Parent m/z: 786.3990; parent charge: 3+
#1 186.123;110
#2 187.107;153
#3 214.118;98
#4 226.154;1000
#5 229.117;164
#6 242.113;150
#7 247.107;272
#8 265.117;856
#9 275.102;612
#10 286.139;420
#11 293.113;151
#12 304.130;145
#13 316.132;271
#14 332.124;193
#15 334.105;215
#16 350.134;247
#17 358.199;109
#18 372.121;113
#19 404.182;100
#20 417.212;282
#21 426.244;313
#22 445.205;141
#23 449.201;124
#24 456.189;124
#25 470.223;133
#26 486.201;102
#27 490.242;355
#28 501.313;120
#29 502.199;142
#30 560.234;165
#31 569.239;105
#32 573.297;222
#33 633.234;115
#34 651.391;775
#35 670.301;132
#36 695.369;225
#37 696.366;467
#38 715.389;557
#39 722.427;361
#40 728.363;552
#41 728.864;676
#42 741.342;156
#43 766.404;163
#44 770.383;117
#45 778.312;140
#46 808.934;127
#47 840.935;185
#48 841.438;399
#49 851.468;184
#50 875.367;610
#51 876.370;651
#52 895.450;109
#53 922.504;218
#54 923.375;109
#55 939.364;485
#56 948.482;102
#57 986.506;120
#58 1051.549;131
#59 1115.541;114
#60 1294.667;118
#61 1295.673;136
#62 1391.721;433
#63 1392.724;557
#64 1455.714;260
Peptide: EYGIDVPKPGSVEAEAPKPM[Oxidation]AR [probable, 90%]
Modifications: oxidation on M20 | Mass error: +0.8 ppm | Matched intensity: 59% | Cleavages seen: 8 of 21 | Protein match: Probable phosphoketolase (CT1524, Q8KCA0) | Residues: 381-402 | Order taken from the database: E1-Y2, I4-V6, P7-K8, P9-V12, A14-A16, P17-K18, P19-R22
Peaks accounted for: a2 at 265.117 | y6-CH4SO at 651.391 | y14²⁺+i at 728.864 | b2-H2O at 275.102 | y14-CH4SO+i at 1392.724 | y6 at 715.389 | y14²⁺ at 728.363 | y14-CH4SO²⁺ at 696.366 | y14-CH4SO at 1391.721 | int(GID) at 286.139 | y7-CH4SO at 722.427 | y4 at 490.242 | y4-CH4SO at 426.244 | int(PM[Oxidation]A) at 316.132 | y14 at 1455.714 | b3 at 350.134 | y9-CH4SO at 922.504 | b3-H2O at 332.124 | y16²⁺ at 840.935 | y8-CH4SO at 851.468 | b5-H2O at 560.234 | b2 at 293.113 | int(PGS) at 242.113 | b4-H2O at 445.205 | y13-CH4SO+i at 1295.673 | int(PGSVE) at 470.223 | y10-CH4SO at 1051.549 | y16-CH4SO²⁺ at 808.934 | int(YGID) at 449.201 | y9 at 986.506 | y13-CH4SO at 1294.667 | y10 at 1115.541 | y6²⁺ at 358.199

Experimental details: The sample derives from Chlorobaculum tepidum TLS. Recorded for this sample: material: whole cell lysate; time: 40 hours post incubation. The enzyme used for digestion was trypsin. Fragmentation method: HCD.